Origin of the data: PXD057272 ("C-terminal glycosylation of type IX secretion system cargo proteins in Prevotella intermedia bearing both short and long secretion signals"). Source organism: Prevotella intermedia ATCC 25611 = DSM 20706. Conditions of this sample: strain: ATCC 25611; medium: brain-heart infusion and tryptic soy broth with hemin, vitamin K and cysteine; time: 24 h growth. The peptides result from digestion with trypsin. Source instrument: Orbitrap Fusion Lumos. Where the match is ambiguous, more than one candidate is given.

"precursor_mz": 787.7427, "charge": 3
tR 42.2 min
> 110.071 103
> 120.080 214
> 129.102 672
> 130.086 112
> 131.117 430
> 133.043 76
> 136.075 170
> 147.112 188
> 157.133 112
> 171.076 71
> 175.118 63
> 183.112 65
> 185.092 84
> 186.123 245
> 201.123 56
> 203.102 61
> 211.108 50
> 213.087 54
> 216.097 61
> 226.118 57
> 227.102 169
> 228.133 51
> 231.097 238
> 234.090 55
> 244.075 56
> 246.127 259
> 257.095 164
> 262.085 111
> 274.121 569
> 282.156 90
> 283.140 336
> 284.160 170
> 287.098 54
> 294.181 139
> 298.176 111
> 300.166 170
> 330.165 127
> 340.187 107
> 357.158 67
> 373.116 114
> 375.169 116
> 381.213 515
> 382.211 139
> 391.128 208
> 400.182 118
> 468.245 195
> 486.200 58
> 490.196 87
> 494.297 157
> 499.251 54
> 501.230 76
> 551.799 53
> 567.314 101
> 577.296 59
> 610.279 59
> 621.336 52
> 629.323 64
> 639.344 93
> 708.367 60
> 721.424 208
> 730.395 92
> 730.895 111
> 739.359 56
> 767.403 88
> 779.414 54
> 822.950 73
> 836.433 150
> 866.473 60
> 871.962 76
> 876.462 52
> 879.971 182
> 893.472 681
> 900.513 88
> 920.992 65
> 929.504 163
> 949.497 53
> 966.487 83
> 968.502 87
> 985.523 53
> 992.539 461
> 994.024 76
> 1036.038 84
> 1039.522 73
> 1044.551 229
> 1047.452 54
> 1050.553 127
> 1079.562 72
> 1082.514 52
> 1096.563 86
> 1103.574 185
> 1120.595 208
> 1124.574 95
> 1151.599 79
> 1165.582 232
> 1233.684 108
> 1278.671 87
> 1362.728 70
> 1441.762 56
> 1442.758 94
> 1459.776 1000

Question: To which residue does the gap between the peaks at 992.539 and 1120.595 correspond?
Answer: Peak-to-peak difference 128.056; matches glutamine (Q), residue mass 128.059.

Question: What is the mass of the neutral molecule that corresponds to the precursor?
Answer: 2360.206 Da. Working: subtract the proton mass 1.00728 from the m/z, then multiply by 3.

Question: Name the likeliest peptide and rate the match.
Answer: IC(+57.02)TEVNGKPEIQVGDNLISFK [near certain]

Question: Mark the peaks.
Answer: 120.080 = imm(F); 129.102 = y1-H2O; 130.086 = y1-NH3; 133.043 = imm(C(cam)); 147.112 = y1; 183.112 = internal IS-H2O; 186.123 = internal GK; 201.123 = internal IS; 203.102 = internal TE-CO; 213.087 = internal TE-H2O; 227.102 = internal PE; 228.133 = internal QV; 231.097 = internal TE; 234.090 = internal C(+57.02)T-CO; 244.075 = internal C(+57.02)T-H2O; 246.127 = a2; 262.085 = internal C(+57.02)T; 274.121 = b2; 287.098 = internal GDN; 294.181 = y2; 300.166 = internal NGK; 330.165 = internal TEV; 340.187 = internal PEI; 357.158 = b3-H2O; 373.116 = internal C(+57.02)TE-H2O; 375.169 = b3; 381.213 = y3; 391.128 = internal C(+57.02)TE; 400.182 = internal EVNG; 468.245 = internal PEIQ; 486.200 = b4-H2O; 490.196 = internal C(+57.02)TEV; 494.297 = y4; 551.799 = y10-H2O 2+; 567.314 = internal PEIQV; 721.424 = y6; 730.395 = y13 2+; 730.895 = y13 2+ iso1; 822.950 = y15 2+; 879.971 = y16 2+; 893.472 = y8; 920.992 = y17-NH3 2+; 929.504 = y17 2+; 985.523 = y18-NH3 2+; 992.539 = y9; 994.024 = y18 2+; 1036.038 = y19-NH3 2+; 1044.551 = y19 2+; 1103.574 = y10-NH3; 1120.595 = y10; 1124.574 = y20 2+; 1233.684 = y11; 1362.728 = y12; 1441.762 = y13-H2O; 1442.758 = y13-NH3; 1459.776 = y13
Looks chimeric with: SPLIDTIQSPYSVR, 2+, precursor 788.42. Ions: 175.118 = y1; 185.092 = b2; 298.176 = b3; 621.336 = y5; 708.367 = y6; 1050.553 = y9; 1165.582 = y10; 1278.671 = y11